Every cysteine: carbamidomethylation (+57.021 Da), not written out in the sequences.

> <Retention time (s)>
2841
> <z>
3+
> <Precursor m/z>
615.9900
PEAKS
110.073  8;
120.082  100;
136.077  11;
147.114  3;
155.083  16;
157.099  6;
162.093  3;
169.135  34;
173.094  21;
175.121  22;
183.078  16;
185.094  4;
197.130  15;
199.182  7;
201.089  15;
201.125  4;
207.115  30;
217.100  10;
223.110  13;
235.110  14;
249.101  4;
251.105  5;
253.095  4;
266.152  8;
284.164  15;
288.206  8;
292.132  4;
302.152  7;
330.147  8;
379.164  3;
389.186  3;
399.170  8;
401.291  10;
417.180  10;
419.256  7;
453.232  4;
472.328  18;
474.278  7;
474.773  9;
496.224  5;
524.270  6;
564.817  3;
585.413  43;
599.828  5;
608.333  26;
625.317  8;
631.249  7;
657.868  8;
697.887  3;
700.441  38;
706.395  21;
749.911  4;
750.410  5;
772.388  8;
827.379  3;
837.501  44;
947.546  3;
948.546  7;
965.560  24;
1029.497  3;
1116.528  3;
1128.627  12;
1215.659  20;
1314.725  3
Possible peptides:
- EAFSPVSYQHDLALLR (high, 90%)
Theoretical neutral mass: 1844.9421 Da; Precursor error: +3.3 ppm; Bond coverage: 14 of 15; Neutral mass: 1844.948 Da
Fragment ions: 175.121 is y1, 288.206 is y2, 401.291 is y3, 472.328 is y4, 585.413 is y5, 700.441 is y6, 837.501 is y7, 419.256 is y7++, 965.560 is y8, 1128.627 is y9, 564.817 is y9++, 1215.659 is y10, 608.333 is y10++, 1314.725 is y11, 657.868 is y11++, 706.395 is y12++, 749.911 is y13++, 201.089 is b2, 947.546 is y8-H2O, 474.278 is y8-H2O++, 474.773 is y8-NH3++, 697.887 is y12-NH3++, 183.078 is b2-H2O, 330.147 is b3-H2O, 417.180 is b4-H2O, 173.094 is a2, 157.099 is internal-SP-CO, 169.135 is internal-PV-CO, 185.094 is internal-SP, 197.130 is internal-PV, 207.115 is internal-FS-CO, 217.100 is internal-FS-H2O, 223.110 is internal-SY-CO, 235.110 is internal-FS, 251.105 is internal-SY, 253.095 is internal-HD, 266.152 is internal-SPV-H2O, 284.164 is internal-SPV, 292.132 is internal-YQ, 379.164 is internal-SYQ, 110.073 is imm. H, 120.082 is imm. F, 136.077 is imm. Y, 750.410 is y13++ iso1

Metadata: Material from Homo sapiens was analysed. The method of fragmentation was HCD.